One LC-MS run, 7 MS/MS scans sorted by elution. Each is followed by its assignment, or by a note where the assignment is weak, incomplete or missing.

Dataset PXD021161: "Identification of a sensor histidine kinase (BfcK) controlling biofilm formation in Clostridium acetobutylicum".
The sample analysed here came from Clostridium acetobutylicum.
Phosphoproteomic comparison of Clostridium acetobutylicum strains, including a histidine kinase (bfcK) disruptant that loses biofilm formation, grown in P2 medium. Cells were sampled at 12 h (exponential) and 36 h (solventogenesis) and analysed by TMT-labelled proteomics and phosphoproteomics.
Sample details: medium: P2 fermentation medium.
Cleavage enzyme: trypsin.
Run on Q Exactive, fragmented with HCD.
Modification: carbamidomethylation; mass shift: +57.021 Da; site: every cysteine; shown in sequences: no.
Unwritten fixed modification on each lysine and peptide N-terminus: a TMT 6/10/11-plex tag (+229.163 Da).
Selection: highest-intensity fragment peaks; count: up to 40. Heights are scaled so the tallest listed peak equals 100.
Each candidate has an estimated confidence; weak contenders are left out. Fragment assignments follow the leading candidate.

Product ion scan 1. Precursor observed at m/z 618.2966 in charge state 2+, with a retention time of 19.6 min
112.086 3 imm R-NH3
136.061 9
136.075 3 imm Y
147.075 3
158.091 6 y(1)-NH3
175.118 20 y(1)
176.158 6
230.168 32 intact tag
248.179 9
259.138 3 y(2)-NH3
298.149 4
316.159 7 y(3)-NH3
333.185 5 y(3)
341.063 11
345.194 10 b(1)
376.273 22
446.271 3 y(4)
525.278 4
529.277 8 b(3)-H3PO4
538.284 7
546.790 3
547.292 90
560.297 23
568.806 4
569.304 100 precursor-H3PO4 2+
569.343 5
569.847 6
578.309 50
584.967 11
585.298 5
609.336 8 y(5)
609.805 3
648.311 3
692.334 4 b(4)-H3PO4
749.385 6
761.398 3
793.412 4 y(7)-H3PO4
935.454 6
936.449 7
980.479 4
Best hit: DT[+79.9663]TYIGTR
Posterior probability: 45%
Runners-up: DTT[+79.9663]YIGTR [40%]

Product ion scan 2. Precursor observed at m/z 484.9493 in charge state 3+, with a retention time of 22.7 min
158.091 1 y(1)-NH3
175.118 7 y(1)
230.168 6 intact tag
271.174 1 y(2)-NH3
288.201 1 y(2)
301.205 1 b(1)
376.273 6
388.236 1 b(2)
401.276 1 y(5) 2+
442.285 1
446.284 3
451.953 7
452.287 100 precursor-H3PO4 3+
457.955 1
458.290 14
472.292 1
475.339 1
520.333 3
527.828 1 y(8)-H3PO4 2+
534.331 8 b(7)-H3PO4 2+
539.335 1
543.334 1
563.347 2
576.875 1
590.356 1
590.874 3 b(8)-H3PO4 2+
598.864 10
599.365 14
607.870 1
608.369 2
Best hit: ASPS[+79.9663]KGVIR
Posterior probability: 75%
Runners-up: AS[+79.9663]PSKGVIR [20%]

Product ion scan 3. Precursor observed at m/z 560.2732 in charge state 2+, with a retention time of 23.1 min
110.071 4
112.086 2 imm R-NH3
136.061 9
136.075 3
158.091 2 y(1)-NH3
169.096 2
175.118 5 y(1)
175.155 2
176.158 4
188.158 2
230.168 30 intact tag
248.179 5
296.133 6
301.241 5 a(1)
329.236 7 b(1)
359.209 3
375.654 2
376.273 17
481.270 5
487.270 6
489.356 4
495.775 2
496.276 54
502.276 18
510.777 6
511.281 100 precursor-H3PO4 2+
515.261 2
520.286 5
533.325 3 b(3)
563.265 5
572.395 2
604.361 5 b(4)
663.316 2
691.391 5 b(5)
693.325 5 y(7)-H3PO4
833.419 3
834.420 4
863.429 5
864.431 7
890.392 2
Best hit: VFGASSS[+79.9663]R
Posterior probability: 55%
Runners-up: VFGASS[+79.9663]SR [40%]; VFGAS[+79.9663]SSR [5%]

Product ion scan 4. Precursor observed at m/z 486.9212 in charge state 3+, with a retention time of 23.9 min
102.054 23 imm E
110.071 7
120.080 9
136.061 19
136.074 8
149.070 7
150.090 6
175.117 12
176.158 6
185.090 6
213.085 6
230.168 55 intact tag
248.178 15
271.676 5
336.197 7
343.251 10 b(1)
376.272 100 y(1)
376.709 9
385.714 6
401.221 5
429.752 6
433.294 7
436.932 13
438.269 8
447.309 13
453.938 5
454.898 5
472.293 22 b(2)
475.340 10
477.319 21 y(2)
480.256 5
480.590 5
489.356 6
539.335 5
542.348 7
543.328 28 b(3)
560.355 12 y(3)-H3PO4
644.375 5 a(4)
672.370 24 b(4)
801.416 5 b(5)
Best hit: LEAEET[+79.9663]TK
Posterior probability: 95%
Cleavages seen: 7 of 7 | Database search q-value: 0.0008

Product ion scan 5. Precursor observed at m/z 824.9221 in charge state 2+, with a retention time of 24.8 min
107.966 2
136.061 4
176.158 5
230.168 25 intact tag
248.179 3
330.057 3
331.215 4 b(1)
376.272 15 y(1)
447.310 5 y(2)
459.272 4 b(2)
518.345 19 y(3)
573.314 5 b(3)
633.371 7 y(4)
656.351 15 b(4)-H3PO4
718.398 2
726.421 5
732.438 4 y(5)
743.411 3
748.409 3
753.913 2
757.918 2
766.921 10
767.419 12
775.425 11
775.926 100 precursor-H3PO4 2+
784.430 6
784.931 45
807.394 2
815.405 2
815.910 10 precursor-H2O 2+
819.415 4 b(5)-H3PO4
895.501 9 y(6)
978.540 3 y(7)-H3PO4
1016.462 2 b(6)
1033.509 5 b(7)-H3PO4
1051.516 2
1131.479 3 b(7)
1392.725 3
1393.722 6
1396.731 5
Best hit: TQNT[+79.9663]YVDAAK
Posterior probability: 99%
Cleavages seen: 9 of 9 | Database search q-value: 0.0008

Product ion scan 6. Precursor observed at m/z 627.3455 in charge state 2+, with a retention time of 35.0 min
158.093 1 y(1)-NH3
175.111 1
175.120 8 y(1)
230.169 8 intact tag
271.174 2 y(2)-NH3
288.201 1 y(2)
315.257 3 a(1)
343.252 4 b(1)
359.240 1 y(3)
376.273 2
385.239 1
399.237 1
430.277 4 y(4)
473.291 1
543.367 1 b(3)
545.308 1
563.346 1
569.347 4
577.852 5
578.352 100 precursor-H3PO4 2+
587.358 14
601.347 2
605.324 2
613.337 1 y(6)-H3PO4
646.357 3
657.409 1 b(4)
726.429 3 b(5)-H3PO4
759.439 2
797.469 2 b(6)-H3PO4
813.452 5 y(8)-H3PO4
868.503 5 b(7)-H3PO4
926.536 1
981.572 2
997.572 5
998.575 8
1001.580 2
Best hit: ISINS[+79.9663]AAIR
Posterior probability: 99%
Cleavages seen: 7 of 8 | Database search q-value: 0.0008

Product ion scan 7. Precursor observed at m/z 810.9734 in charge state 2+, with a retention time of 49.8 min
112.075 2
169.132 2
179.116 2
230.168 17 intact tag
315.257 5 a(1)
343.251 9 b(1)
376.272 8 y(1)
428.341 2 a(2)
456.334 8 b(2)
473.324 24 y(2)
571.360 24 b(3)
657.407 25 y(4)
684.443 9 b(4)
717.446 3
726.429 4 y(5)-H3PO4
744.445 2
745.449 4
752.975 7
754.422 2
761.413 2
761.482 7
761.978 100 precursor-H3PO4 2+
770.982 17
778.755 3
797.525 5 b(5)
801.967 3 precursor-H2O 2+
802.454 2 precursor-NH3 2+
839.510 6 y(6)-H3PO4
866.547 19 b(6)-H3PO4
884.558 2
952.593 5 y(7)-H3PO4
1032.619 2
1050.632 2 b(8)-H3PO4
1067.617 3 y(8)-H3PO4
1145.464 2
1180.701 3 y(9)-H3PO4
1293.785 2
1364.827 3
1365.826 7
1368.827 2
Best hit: LIDIIS[+79.9663]PSPK
Posterior probability: 95%
Runners-up: LIDIISPS[+79.9663]PK [5%]
Cleavages seen: 8 of 9 | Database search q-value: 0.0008